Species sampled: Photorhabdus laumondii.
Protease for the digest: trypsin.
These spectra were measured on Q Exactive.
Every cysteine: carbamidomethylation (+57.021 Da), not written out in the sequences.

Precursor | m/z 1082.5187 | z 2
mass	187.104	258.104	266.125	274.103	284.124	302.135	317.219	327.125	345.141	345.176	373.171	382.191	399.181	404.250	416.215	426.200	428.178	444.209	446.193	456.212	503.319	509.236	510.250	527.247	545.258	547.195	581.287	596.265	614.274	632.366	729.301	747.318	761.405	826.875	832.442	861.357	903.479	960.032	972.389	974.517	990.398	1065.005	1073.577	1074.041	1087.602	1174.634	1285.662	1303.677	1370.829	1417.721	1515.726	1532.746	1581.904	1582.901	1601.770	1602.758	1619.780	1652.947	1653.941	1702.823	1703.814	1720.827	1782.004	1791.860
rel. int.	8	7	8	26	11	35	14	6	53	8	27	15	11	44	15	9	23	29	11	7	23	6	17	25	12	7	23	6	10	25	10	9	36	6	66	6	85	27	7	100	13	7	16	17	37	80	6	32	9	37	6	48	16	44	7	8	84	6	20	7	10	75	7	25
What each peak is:
- 317.219: y(3) +GIK
- 404.250: y(4) +S
- 503.319: y(5) +V
- 632.366: y(6) +E
- 761.405: y(7) +E
- 832.442: y(8) +A
- 903.479: y(9) +A
- 974.517: y(10) +A
- 1087.602: y(11) +L
- 1174.634: y(12) +S
- 1303.677: y(13) +E
- 1417.721: y(14) +N
- 1532.746: y(15) +D
- 1619.780: y(16) +S
- 1720.827: y(17) +T
- 1791.860: y(18) +A
- 302.135: b(3) +VSD
- 373.171: b(4) +A
- 444.209: b(5) +A
- 545.258: b(6) +T
- 747.318: b(8) +SD
- 861.357: b(9) +N
- 990.398: b(10) +E
- 1285.662: y(13)-H2O
- 1515.726: y(15)-NH3
- 1601.770: y(16)-H2O
- 1602.758: y(16)-NH3
- 1702.823: y(17)-H2O
- 1703.814: y(17)-NH3
- 284.124: b(3)-H2O
- 426.200: b(5)-H2O
- 527.247: b(6)-H2O
- 614.274: b(7)-H2O
- 729.301: b(8)-H2O
- 972.389: b(10)-H2O
- 345.176: a(4)
- 416.215: a(5)
- 187.104: internal-VS
- 258.104: internal-DAA
- 274.103: internal-SDA
- 345.141: internal-SDAA
Suggested sequence: VSDAATSDNESLAAAEEVSGIK
Reliability: 99%
Competing matches: nothing close
Elemental formula: C88H146N24O39; Precursor mass error: +2.3 ppm; Share of listed intensity explained: 79%; Bond coverage: 17 of 21; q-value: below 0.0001; Measured neutral mass: 2163.023 Da; Residues the ladder does not order: V1-D3, G20-K22